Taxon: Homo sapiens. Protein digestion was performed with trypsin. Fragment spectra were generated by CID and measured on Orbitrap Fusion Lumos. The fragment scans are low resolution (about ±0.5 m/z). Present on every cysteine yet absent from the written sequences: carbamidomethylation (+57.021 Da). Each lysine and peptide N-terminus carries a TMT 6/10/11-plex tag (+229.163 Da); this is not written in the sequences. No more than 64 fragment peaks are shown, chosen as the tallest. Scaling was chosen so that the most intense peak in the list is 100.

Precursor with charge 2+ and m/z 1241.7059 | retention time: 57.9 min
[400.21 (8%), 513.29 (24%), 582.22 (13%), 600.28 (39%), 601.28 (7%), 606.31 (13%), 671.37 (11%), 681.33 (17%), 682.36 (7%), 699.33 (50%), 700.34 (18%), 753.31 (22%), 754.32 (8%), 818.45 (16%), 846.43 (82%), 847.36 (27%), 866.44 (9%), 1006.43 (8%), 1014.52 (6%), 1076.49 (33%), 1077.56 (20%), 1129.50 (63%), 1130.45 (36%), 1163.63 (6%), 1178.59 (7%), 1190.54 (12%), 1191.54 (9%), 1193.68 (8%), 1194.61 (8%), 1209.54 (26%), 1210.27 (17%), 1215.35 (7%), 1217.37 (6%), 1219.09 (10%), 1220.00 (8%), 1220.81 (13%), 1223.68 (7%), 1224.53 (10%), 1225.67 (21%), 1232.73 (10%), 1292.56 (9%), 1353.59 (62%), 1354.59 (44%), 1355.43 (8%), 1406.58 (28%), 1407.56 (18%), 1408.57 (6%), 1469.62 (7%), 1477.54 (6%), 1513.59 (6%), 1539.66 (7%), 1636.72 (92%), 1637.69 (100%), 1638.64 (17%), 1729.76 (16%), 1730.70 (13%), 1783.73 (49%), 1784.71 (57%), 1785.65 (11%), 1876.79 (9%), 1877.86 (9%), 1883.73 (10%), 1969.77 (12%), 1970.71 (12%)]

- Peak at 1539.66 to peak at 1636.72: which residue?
  Subtraction gives 97.06, which matches the residue mass of proline (P) (97.05).

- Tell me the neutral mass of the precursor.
  2481.397 Da; that is (m/z − 1.00728) times 2.

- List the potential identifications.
  GLLSVFPADYNPLLFTEK
Posterior probability: 99%

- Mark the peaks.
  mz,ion
606.31,y3
753.31,y4
866.44,y5
1076.49,y7
1190.54,y8
1353.59,y9
1539.66,y11
1636.72,y12
1783.73,y13
1969.77,y15
400.21,b2
513.29,b3
600.28,b4
699.33,b5
846.43,b6
1014.52,b8
1129.50,b9
1292.56,b10
1406.58,b11
1729.76,b14
1876.79,b15
582.22,b4-H2O
681.33,b5-H2O
671.37,a5
818.45,a6
1232.73,precursor-H2O 2+
601.28,b4 M+1
682.36,b5-H2O M+1
700.34,b5 M+1
754.32,y4 M+1
847.36,b6 M+1
1077.56,y7 M+1
1130.45,b9 M+1
1191.54,y8 M+1
1354.59,y9 M+1
1407.56,b11 M+1
1637.69,y12 M+1
1730.70,b14 M+1
1784.71,y13 M+1
1877.86,b15 M+1
1970.71,y15 M+1

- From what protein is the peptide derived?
  DNA repair and recombination protein RAD54B (RAD54B, Q9Y620), residues 622 to 639.

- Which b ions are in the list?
  b2, b3, b4, b5, b6, b8, b9, b10, b11, b14 and b15.

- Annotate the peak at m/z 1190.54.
  The annotation at m/z 1190.54 is y8, which stands for the last 8 residues (NPLLFTEK), charge 1+.